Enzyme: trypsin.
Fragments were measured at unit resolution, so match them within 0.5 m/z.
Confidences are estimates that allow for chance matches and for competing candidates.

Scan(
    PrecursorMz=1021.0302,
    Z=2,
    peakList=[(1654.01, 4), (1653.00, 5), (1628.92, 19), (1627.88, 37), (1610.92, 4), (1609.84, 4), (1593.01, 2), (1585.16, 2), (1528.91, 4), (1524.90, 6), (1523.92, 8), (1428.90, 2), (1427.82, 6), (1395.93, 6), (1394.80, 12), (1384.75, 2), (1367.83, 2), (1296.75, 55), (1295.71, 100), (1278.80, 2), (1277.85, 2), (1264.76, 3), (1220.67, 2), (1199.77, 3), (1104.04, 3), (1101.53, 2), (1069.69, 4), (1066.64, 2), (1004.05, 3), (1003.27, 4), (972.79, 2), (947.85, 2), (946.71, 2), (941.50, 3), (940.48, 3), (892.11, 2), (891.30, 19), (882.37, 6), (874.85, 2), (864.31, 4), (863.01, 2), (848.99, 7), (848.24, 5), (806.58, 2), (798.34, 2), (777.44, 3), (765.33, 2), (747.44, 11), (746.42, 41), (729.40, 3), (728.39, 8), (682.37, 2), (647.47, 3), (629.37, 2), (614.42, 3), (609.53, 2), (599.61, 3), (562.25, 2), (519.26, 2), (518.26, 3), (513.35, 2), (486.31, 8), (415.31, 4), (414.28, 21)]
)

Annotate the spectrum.
y4: 414.28
y5 +V: 513.35
y6 +T: 614.42
y7 +Y: 777.44
y8 +Y: 940.48
y9 +E: 1069.69
y11 +PE: 1295.71
y12 +V: 1394.80
y13 +E: 1523.92
y14 +E: 1653.00
y15^2+ +K: 891.30
b4: 518.26
b5 +E: 647.47
b6 +V: 746.42
b8 +PE: 972.79
b10 +EY: 1264.76
b11 +Y: 1427.82
b12 +T: 1528.91
b13 +V: 1627.88
b5-18: 629.37
b6-18: 728.39
b13-18: 1609.84
y4 isotope: 415.31
b6 isotope: 747.44
y11 isotope: 1296.75
y12 isotope: 1395.93
b11 isotope: 1428.90
y13 isotope: 1524.90
b13 isotope: 1628.92
y14 isotope: 1654.01

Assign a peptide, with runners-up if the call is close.
FLKEEVPEEYYTVPLGK
Conf.: 0.99
Competing matches: none found